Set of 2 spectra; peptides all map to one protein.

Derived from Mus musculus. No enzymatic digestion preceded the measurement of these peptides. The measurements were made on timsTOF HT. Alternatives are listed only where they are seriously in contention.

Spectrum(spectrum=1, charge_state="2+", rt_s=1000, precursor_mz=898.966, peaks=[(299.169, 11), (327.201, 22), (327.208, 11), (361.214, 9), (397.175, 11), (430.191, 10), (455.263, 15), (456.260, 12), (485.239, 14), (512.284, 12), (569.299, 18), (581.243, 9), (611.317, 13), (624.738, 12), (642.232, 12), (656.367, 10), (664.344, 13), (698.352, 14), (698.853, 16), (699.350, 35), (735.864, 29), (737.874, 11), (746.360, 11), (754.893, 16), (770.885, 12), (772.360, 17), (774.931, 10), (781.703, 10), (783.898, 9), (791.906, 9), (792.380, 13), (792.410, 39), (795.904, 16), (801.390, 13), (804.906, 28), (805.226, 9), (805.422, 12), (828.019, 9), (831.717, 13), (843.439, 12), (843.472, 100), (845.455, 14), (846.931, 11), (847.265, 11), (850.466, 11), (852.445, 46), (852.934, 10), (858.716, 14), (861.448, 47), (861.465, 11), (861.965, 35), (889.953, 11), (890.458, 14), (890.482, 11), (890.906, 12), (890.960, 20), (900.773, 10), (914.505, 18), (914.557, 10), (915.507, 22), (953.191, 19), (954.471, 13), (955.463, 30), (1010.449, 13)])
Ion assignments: 361.21 y(4), 843.47 y(8), 914.51 y(9) +A, 735.86 y(15)^2, 792.41 y(16)^2 +I, 327.20 b(3) +NVI, 455.26 b(4) +Q, 512.28 b(5) +G, 569.30 b(6) +G, 698.35 b(7) +E, 954.47 b(10) +GQA, 804.91 b(16)^2, 861.45 b(17)^2 +L, 783.90 y(16)-NH3^2, 795.90 b(16)-H2O^2, 852.45 b(17)-H2O^2, 852.93 b(17)-NH3^2, 889.95 precursor-H2O^2, 890.46 precursor-NH3^2, 299.17 int. IQG, 890.96 precursor-NH3^2 iso1
Interpretation: NVIQGGEGQAPTRQATLG - 99%

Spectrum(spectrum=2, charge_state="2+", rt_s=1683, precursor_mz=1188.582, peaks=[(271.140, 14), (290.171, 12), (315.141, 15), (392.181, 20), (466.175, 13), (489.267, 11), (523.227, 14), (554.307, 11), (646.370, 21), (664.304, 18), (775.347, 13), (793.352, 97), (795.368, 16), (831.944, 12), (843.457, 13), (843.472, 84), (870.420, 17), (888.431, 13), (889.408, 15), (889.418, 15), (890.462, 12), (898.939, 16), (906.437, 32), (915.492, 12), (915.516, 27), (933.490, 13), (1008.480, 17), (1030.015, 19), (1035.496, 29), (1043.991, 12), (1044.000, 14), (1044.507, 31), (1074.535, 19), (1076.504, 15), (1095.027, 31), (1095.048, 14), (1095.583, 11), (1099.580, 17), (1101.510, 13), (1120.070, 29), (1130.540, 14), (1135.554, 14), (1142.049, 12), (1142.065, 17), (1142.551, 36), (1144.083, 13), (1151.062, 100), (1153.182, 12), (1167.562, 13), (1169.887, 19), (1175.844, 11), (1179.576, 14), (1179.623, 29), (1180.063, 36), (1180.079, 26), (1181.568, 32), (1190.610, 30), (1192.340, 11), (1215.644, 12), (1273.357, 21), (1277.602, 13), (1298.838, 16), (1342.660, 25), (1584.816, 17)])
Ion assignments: 290.17 y(3) +TLG, 489.27 y(5) +QA, 843.47 y(8) +PTR, 1099.58 y(11) +GQA, 1342.66 y(14) +GGE, 1074.54 y(21)^2, 392.18 b(3) +EVY, 523.23 b(4) +M, 793.35 b(7) +GNV, 906.44 b(8) +I, 1277.60 b(12), 1008.48 b(19)^2, 1044.00 b(20)^2 +A, 1151.06 b(22)^2 +TL, 890.46 y(18)-NH3^2, 775.35 b(7)-H2O, 888.43 b(8)-H2O, 889.41 b(8)-NH3, 1130.54 b(11)-H2O, 1035.50 b(20)-NH3^2, 1142.07 b(22)-H2O^2, 1142.55 b(22)-NH3^2, 1179.58 precursor-H2O^2, 1180.08 precursor-NH3^2, 271.14 int. GNV, 466.18 int. YMGN, 554.31 int. PTRQA, 1044.51 b(20)^2 iso1
Interpretation: EVYMGNVIQGGEGQAPTRQATLG - 99%

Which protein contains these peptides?
Acetyl-CoA acetyltransferase, mitochondrial (Acat1, Q8QZT1).

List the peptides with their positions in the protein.
EVYMGNVIQGGEGQAPTRQATLG (85-107), NVIQGGEGQAPTRQATLG (90-107).

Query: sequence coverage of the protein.
5%, that is 23 of 424 residues.